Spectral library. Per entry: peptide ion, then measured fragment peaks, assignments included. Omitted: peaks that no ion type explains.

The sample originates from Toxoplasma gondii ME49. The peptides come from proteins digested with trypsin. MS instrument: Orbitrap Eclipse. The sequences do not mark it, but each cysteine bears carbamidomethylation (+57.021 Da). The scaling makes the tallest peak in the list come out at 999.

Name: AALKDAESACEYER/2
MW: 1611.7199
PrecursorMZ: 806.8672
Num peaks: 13
175.12 68 y1
242.19 107 internal-LK
467.23 67 y3
499.29 120 b5
679.29 202 y11^2+
735.83 68 y12^2+
827.34 134 y6
914.37 325 y7
1043.41 307 y8
1114.45 470 y9
1211.47 65 y10-H2O
1229.48 999 y10
1357.57 265 y11
Certainty: 0.99

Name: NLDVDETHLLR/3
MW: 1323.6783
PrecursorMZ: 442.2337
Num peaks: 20
102.05 128 Imm-E
110.07 252 Imm-H
175.12 586 y1
187.11 851 internal-DV-CO
200.14 824 a2
215.10 215 internal-DV
228.13 107 b2
245.08 145 internal-DE
269.68 215 y4^2+
288.20 301 y2
320.20 250 y5^2+
375.72 187 y6-H2O^2+
401.29 597 y3
491.77 169 y8^2+
538.35 478 y4
549.28 137 y9^2+
639.39 559 y5
750.43 118 y6-H2O
768.44 389 y6
883.46 999 y7
Certainty: 0.99

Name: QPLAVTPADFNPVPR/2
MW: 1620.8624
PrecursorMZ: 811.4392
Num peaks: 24
120.08 60 Imm-F
175.12 42 y1
201.12 40 internal-VT
208.11 102 b2-H2O
272.17 32 y2
294.18 138 internal-PVP
322.18 67 b3-NH3
392.23 58 b4-H2O
393.21 204 b4-NH3
468.29 71 y4
492.28 35 b5-NH3
506.76 60 y9^2+
557.29 65 y10^2+
592.35 49 b6-H2O
593.33 83 b6-NH3
729.41 195 y6
802.43 999 precursor-H2O^2+
875.46 54 b9-H2O
915.47 33 y8
1012.52 709 y9
1113.57 516 y10
1212.64 183 y11
1283.67 122 y12
1396.76 213 y13
Certainty: 0.99

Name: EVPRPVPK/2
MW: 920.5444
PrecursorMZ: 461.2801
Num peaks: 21
84.04 29 Imm-E-H2O
84.08 125 Imm-K-NH3
102.05 72 a1
129.10 109 y1-H2O
147.11 93 y1
201.12 635 a2
211.11 50 b2-H2O
226.16 100 y2-H2O
229.12 62 b2
244.17 324 y2
254.16 71 internal-PR
347.22 304 y6^2+
396.76 34 y7^2+
450.28 141 internal-VPRP
452.27 137 precursor-H2O^2+
464.26 36 b4-H2O
650.40 223 a6
660.38 176 b6-H2O
676.41 48 y6-NH3
678.39 382 b6
693.44 999 y6
Certainty: 0.99